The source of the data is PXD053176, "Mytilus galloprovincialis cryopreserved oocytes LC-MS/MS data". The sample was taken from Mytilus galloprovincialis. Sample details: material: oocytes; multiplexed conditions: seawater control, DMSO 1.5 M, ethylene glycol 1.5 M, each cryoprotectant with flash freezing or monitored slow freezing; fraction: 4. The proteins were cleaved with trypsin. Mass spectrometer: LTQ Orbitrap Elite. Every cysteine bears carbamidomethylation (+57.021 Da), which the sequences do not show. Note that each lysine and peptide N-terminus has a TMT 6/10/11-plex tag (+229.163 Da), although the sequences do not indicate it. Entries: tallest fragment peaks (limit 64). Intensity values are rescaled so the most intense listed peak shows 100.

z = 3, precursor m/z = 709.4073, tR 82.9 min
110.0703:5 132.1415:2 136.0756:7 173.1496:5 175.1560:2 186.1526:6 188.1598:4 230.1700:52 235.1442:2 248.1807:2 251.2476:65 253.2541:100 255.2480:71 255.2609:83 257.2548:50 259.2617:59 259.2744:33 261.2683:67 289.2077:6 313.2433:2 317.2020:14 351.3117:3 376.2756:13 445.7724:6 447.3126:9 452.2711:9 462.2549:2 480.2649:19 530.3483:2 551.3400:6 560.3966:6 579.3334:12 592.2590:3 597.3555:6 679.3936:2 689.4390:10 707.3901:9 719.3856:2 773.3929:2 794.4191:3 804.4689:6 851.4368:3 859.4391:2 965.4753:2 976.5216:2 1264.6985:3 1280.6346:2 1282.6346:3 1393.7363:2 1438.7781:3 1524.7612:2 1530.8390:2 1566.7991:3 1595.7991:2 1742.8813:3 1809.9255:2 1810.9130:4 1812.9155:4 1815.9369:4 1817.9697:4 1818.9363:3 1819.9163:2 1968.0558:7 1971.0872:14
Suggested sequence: SYVQSGNKDELAK
Confidence: secure, 99%
Calculated monoisotopic mass: 2125.1988 Da
Precursor error: +0.6 ppm
Matched intensity: 23%
Backbone bonds with an ion: 11 of 12
From protein: alpha-1,2-Mannosidase (MGAL_10B067282, A0A8B6CP29)
Organism: Mytilus galloprovincialis
Ions assigned: tag ion at 230.1700, b2 at 480.2649, b1 at 317.2020, y1 at 376.2756, b3 at 579.3334, y4 at 689.4390, y2 at 447.3126, b4 at 707.3901, a2 at 452.2711, imm Y at 136.0756, a3 at 551.3400, a1 at 289.2077, y5 at 804.4689, y3 at 560.3966, b6 at 851.4368, b10 at 1566.7991, b5 at 794.4191, y10-NH3 at 1530.8390, b9++ at 719.3856, a4 at 679.3936, b2-H2O at 462.2549